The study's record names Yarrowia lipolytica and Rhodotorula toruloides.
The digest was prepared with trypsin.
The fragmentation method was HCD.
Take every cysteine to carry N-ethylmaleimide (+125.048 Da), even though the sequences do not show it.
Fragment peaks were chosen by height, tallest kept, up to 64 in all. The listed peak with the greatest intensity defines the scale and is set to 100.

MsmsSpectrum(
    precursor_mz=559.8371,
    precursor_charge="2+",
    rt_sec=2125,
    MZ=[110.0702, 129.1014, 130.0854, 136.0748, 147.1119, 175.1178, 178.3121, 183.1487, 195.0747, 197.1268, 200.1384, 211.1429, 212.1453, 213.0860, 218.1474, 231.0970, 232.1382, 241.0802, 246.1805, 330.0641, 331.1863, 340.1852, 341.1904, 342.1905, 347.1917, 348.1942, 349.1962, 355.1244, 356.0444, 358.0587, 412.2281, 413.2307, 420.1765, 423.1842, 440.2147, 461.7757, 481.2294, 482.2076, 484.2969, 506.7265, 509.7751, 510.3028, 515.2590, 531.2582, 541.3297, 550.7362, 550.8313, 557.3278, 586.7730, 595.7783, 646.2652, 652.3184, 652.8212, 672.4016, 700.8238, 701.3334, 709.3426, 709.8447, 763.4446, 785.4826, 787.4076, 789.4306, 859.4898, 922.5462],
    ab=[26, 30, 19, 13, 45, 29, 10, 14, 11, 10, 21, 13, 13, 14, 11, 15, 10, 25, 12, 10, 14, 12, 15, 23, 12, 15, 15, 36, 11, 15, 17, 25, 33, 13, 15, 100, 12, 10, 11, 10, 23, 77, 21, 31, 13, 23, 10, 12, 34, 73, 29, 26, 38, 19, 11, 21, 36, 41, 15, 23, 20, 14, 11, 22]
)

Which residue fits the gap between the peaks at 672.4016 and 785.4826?
The spacing of 113.0810 matches leucine or isoleucine (L/I), whose residue mass is 113.0841.

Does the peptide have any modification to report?
No, none to report.

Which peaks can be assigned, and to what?
y1 +K 147.1119, y6 672.4016, y7 +I 785.4826, y8 +H 922.5462, y8^2+ 461.7757, y9^2+ +P 510.3028, b2 +VP 197.1268, b8 859.4898, y1-18 129.1014, y1-17 130.0854, b5-18 557.3278, precursor-18^2+ 550.8313, imm. H 110.0702

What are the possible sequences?
VPHIQQGVLK (very high)

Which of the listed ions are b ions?
b2 and b8.

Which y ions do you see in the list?
y1, y6, y7, y8 and y9.